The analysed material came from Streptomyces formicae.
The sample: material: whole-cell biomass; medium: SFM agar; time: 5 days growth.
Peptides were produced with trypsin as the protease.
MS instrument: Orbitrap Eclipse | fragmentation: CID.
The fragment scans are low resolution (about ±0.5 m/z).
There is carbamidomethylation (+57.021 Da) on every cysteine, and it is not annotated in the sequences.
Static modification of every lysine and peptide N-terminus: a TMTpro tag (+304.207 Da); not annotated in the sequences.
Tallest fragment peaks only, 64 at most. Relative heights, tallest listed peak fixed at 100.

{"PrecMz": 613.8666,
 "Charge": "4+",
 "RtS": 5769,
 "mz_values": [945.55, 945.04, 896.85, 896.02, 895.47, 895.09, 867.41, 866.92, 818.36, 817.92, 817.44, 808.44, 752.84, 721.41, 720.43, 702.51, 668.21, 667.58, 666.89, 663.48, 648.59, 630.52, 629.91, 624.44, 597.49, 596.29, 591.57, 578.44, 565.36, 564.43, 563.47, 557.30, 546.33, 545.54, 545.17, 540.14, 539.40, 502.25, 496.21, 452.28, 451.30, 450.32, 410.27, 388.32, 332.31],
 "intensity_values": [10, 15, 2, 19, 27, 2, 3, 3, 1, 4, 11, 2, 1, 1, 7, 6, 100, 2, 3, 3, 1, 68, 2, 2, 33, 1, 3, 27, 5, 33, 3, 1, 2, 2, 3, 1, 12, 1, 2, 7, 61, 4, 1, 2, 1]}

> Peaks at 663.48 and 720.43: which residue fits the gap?
Here the gap is 56.95, a match for glycine (G) with its residue mass of 57.02.

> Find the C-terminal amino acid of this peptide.
Lysine, K.

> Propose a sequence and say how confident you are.
LPHYAGYLIATEVGVLK
Confidence: very strong, 99%
Next best: none found

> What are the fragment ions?
451.30 -> y1, 452.28 -> y1 13C, 564.43 -> y2, 565.36 -> y2 13C, 663.48 -> y3, 666.89 -> b9 2+, 720.43 -> y4, 721.41 -> y4 13C, 817.44 -> b12 2+, 866.92 -> b13 2+, 895.47 -> b14 2+, 945.04 -> b15 2+

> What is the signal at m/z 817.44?
m/z 817.44 represents b12 2+, namely the first 12 residues (LPHYAGYLIATE), charge 2+.

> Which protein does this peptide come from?
Phosphoglycerate kinase (pgk, A0A291Q5S5), residues 168 to 184.

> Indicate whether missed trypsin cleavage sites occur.
Count: 0.

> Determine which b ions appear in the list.
b9, b12, b13, b14 and b15.